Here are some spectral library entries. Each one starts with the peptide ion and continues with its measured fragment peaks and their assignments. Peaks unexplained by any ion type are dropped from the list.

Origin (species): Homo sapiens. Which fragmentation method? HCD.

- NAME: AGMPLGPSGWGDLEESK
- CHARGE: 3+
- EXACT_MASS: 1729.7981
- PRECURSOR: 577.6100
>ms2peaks
127.087  14 "internal GP-28"
129.066  9 "b2"
129.103  43 "y1-18"
130.087  16 "y1-17"
147.113  20 "y1"
155.082  7 "internal GP"
157.097  6 "internal PS-28"
159.093  60 "Imm-W"
183.150  43 "internal PL-28"
185.093  7 "internal PS"
211.145  19 "internal PL"
215.141  7 "internal LE-28"
216.115  8 "internal GW-28"
216.135  13 "y2-18"
224.104  9 "internal GPS-18"
234.146  54 "y2"
242.115  15 "internal GPS"
243.135  6 "internal LE"
244.109  8 "internal GW"
268.167  16 "internal PLG"
345.179  34 "y3-18"
363.188  18 "y3"
474.221  24 "y4-18"
485.218  22 "internal PSGWG"
492.229  29 "y4"
527.268  7 "b6"
605.318  54 "y5"
720.344  28 "y6"
777.367  100 "y7"
963.442  14 "y8"
1020.471  23 "y9"
Est. probability: 0.99

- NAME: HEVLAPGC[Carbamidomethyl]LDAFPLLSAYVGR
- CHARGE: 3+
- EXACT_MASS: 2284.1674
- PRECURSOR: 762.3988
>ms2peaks
110.072  7 "Imm-H"
120.081  28 "Imm-F"
133.043  4 "Imm-C(cam)"
175.120  3 "y1"
183.150  11 "internal PL-28"
211.145  11 "internal PL"
229.119  3 "internal EV"
232.141  4 "y2"
267.109  8 "b2"
300.156  2 "internal LDA"
315.113  6 "internal PGC[Carbamidomethyl]"
324.229  4 "internal PLL"
331.209  3 "y3"
348.167  3 "b3-18"
366.177  5 "b3"
389.149  3 "internal C[Carbamidomethyl]LD"
428.197  2 "internal PGC[Carbamidomethyl]L"
432.706  3 "b8^2"
446.172  1 "internal GC[Carbamidomethyl]LD"
479.261  10 "b4"
488.285  10 "y9^2"
494.273  7 "y4"
522.305  5 "a5"
532.289  2 "b5-18"
543.224  29 "internal PGC[Carbamidomethyl]LD"
546.761  2 "b10^2"
550.299  55 "b5"
561.818  2 "y10^2"
565.310  8 "y5"
582.280  2 "b11^2"
614.261  9 "internal PGC[Carbamidomethyl]LDA"
645.362  2 "internal PLLSAY"
647.354  2 "b6"
652.342  26 "y6"
704.374  5 "b7"
765.426  24 "y7"
864.404  14 "b8"
878.510  12 "y8"
958.542  2 "y9-17"
975.563  100 "y9"
1092.513  7 "b10"
1122.631  14 "y10"
1135.552  2 "a11"
1163.553  19 "b11"
1193.669  5 "y11"
1282.626  2 "a12"
1308.696  7 "y12"
1310.614  11 "b12"
1421.779  1 "y13"
Est. probability: 0.99

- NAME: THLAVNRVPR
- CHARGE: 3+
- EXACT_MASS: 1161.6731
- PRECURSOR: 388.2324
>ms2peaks
110.072  18 "Imm-H"
112.087  3 "Imm-R-17"
157.134  4 "internal LA-28"
175.119  8 "y1"
185.129  4 "internal LA"
211.119  4 "a2"
221.104  3 "b2-18"
223.156  4 "internal HL-28"
239.114  19 "b2"
251.150  4 "internal HL"
255.145  3 "y2-17"
272.172  7 "y2"
352.196  2 "b3"
354.549  31 "y9^3"
362.215  1 "y6-17^2"
370.731  4 "y6^2"
371.241  3 "y3"
382.228  2 "precursor-18^3"
406.249  35 "y7^2"
454.277  2 "y8-17^2"
462.791  100 "y8^2"
510.315  2 "y4-17"
531.322  6 "y9^2"
624.358  8 "y5-17"
723.426  6 "y6-17"
794.464  5 "y7-17"
Est. probability: 0.99